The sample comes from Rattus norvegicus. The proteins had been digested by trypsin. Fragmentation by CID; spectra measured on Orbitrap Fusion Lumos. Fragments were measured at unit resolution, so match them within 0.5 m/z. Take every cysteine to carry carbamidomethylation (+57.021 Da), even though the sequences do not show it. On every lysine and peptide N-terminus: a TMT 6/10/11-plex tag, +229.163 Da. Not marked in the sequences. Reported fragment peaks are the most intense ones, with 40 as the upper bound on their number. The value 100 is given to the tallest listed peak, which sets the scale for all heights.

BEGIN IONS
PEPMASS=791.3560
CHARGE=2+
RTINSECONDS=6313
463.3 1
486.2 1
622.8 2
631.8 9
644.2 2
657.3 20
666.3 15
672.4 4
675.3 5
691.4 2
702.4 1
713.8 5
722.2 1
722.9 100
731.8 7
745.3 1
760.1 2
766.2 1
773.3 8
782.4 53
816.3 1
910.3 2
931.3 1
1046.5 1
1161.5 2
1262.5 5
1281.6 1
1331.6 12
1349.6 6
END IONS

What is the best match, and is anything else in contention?
AGGAGEGSDDDTSLT (almost certain, 99%)

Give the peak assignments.
782.4  precursor-H2O++
1331.6  b13-H2O
1349.6  b13
1262.5  b12
672.4  b6
1161.5  b11
644.2  a6
486.2  b4
1046.5  b10

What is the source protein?
StAR-related lipid transfer domain containing 10 (Stard10, Q5BJN1), residues 351 to 365.

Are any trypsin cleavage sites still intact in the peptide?
Zero missed sites.

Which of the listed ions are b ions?
b4, b6, b10, b11, b12 and b13.

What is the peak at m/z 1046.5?
The m/z 1046.5 peak is b10, meaning the first 10 residues (AGGAGEGSDD), charge 1+.